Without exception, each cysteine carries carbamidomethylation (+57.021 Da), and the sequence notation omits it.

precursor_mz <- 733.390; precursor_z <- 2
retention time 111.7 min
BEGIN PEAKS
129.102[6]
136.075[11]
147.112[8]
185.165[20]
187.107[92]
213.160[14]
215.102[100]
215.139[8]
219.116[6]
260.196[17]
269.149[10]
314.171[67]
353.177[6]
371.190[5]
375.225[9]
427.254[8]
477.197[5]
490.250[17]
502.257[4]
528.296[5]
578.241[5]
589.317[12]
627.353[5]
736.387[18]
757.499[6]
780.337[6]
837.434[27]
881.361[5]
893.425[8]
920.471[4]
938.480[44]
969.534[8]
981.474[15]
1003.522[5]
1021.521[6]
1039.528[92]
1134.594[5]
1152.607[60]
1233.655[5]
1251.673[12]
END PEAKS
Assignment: DVVLTTTFVDDIK
Match confidence: 0.99
Next best: nothing close
Modifications: none; Explained intensity: 86%; Protein match: Complement component C9 (C9, P02748); Location: 312-324; Stretches of unproven order: D1-V2
Labelled peaks:
147.112: y1
260.196: y2
375.225: y3
490.250: y4
589.317: y5
736.387: y6
837.434: y7
938.480: y8
1039.528: y9
1152.607: y10
1251.673: y11
215.102: b2
314.171: b3
427.254: b4
528.296: b5
129.102: y1-H2O
920.471: y8-H2O
1021.521: y9-H2O
1134.594: y10-H2O
187.107: a2
185.165: int. VL-CO
213.160: int. VL
215.139: int. LT
477.197: int. FVDD

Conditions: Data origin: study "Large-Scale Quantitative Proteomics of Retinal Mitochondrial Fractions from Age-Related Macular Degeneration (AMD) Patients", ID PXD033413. The specimen is from Homo sapiens. Proteins were proteolysed with trypsin. The mass spectrometer used for acquisition was Orbitrap Fusion Lumos.